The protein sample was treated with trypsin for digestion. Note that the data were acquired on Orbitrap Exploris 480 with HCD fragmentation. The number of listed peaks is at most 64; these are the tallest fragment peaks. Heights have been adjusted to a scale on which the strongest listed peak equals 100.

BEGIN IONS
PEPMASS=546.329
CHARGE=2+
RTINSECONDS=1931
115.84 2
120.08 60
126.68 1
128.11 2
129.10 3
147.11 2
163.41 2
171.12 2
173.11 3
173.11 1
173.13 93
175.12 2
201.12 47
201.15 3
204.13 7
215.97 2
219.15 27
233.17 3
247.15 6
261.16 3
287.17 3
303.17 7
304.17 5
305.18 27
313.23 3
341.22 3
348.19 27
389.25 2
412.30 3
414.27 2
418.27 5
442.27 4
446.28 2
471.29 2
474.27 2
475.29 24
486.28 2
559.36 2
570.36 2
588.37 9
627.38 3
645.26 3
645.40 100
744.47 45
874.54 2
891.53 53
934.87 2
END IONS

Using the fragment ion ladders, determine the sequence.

For the precursor at m/z 546.329 in charge state 2+, the neutral mass is 1090.643 Da.

y series, C-terminal end first, starting from the mass of water plus a proton (19.018):
y1 147.11: +128.09 = K
y2 204.13: +57.02 = G
y3 305.18: +101.05 = T
y4 418.27: +113.09 = L/I
y5 475.29: +57.02 = G
y6 588.37: +113.08 = L/I
y7 645.40: +57.03 = G
y8 744.47: +99.07 = V
y9 891.53: +147.06 = F
Interval from the last y ion to the full peptide (MH+): 200.12 = maybe L/I + S, or T + V; order not shown

b ions read from the N-terminal end; the starting point is a proton (1.007):
b2 201.12: +200.11 = maybe L/I + S, or T + V; order not shown
b3 348.19: +147.07 = F

So far the sequence reads <200.11>FVGLGLTGK, with masses in place of the unread parts. I and L are not distinguished.

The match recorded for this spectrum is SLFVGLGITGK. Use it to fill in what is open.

200.11 Da is SL, whose residues add up to 200.116.
Peptide mass: 1090.639 Da (calculated).

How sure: confident
Ion assignments:
- immonium F, 120.08
- y1-18, 129.10
- y1, 147.11
- internal GL, 171.12
- a2, 173.13
- b2, 201.12
- y2, 204.13
- internal FV-28, 219.15
- internal LF-28, 233.17
- internal FV, 247.15
- internal LF, 261.16
- y3-18, 287.17
- y3, 305.18
- internal GLGI, 341.22
- b3, 348.19
- y4, 418.27
- y5, 475.29
- b5-18, 486.28
- y6-18, 570.36
- y6, 588.37
- y7-18, 627.38
- y7, 645.40
- y8, 744.47
- y9, 891.53